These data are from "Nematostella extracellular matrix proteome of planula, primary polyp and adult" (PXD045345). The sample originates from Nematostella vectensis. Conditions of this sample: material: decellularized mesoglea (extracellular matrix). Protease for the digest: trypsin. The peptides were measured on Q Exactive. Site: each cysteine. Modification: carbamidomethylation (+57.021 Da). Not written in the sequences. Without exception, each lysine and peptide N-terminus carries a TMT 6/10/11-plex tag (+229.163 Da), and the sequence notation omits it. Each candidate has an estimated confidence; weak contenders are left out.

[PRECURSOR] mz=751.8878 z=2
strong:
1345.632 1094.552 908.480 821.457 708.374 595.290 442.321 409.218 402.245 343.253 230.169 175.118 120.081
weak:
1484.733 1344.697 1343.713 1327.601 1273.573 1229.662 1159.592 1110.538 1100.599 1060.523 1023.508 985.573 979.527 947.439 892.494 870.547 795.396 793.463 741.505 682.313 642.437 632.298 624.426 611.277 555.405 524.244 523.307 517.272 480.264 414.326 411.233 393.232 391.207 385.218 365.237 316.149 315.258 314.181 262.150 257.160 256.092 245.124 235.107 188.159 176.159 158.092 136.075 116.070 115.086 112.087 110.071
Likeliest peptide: YSDILASDFSR
Reliability: confident
Modifications: only the fixed ones
Formula: C64[13C]4H104N15[15N]O22
Precursor error: -0.3 ppm
Explained intensity: 60%
Protein's organism: Nematostella vectensis
Stretches of unproven order: none
Annotation: 230.169 whole tag, 175.118 y1, 409.218 y3, 595.290 b3, 908.480 y8, 708.374 b4, 1094.552 b8, 120.081 F immonium, 821.457 b5, 1110.538 y10, 158.092 y1-NH3, 393.232 b1, 365.237 a1, 245.124 y2-NH3, 112.087 R-NH3 immonium, 892.494 b6, 795.396 y7, 136.075 Y immonium, 682.313 y6, 262.150 y2, 480.264 b2, 235.107 int(FS), 1023.508 y9, 611.277 y5, 391.207 y3-H2O, 524.244 y4, 316.149 int(SDI), 979.527 b7, 793.463 a5